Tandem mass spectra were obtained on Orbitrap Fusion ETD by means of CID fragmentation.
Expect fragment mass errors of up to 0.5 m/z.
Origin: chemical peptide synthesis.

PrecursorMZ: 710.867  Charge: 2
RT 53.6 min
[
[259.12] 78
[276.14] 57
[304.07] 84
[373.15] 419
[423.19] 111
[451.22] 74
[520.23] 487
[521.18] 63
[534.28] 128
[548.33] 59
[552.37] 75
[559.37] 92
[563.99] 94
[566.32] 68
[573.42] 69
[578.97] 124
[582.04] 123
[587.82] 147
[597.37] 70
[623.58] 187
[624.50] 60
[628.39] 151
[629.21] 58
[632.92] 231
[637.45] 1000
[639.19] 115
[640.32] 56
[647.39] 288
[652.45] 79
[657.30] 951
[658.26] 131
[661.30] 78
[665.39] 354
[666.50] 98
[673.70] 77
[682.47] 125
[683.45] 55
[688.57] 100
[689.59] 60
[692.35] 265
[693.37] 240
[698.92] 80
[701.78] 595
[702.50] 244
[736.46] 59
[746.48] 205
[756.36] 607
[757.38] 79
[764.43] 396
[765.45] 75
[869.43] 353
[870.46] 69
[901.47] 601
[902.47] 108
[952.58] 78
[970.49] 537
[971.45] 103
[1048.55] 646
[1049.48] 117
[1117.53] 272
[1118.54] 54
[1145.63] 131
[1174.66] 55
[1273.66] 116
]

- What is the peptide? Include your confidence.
  VGFFTLVHFPQE
How sure: very high, 99%

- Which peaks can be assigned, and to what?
  259.12 [y2-NH3] | 304.07 [b3] | 373.15 [y3] | 423.19 [a4] | 451.22 [b4] | 520.23 [y4] | 521.18 [y4 iso1] | 534.28 [b5-H2O] | 552.37 [b5] | 559.37 [y9++] | 573.42 [b10++] | 632.92 [y10++] | 637.45 [b11++] | 639.19 [y5-H2O] | 647.39 [b6-H2O] | 652.45 [y11-H2O++] | 657.30 [y5] | 658.26 [y5 iso1] | 661.30 [y11++] | 665.39 [b6] | 666.50 [b6 iso1] | 701.78 [prec-H2O++] | 736.46 [a7] | 746.48 [b7-H2O] | 756.36 [y6] | 757.38 [y6 iso1] | 764.43 [b7] | 765.45 [b7 iso1] | 869.43 [y7] | 870.46 [y7 iso1] | 901.47 [b8] | 902.47 [b8 iso1] | 952.58 [y8-H2O] | 970.49 [y8] | 971.45 [y8 iso1] | 1048.55 [b9] | 1049.48 [b9 iso1] | 1117.53 [y9] | 1118.54 [y9 iso1] | 1145.63 [b10] | 1273.66 [b11]

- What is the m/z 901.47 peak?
  m/z 901.47 is due to b8, that is, the first 8 residues (VGFFTLVH), charge 1+.

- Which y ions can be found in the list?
  y3, y4, y5, y6, y7, y8, y9, y10 and y11.

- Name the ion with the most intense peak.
  m/z 637.45 is labelled b11++, which refers to the first 11 residues (VGFFTLVHFPQ), charge 2+.

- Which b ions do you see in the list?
  b3, b4, b5, b6, b7, b8, b9, b10 and b11.